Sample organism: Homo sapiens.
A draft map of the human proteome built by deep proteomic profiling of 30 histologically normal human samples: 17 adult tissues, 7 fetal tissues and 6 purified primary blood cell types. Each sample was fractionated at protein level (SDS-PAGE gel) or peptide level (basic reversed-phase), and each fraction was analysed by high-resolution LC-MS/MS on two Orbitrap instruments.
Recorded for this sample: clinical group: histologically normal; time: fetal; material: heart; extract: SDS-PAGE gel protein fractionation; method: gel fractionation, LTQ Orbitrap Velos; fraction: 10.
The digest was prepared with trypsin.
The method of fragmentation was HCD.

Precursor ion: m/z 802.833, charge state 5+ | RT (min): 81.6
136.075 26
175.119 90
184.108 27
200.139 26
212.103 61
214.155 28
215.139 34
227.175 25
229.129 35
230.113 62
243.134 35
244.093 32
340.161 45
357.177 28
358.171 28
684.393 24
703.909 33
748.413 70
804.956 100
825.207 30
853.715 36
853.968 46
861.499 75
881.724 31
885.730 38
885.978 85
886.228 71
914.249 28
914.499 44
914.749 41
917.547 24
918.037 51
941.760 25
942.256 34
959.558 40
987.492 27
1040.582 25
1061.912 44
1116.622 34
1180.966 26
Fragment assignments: y1 +R at 175.12, y13++ at 748.41, y14++ +L at 804.96, y15++ +L at 861.50, y16++ +L at 918.04, y27+++ at 1061.91, b3 +AGT at 230.11, b4 +Q at 358.17, b3-H2O at 212.10, b4-H2O at 340.16, int. IEN at 357.18
Match: AGTQIENIEEDFRNGLKLM(+15.99)LLLEVISGERLPKPDR (0.60)
Precursor neutral mass: 4009.129 Da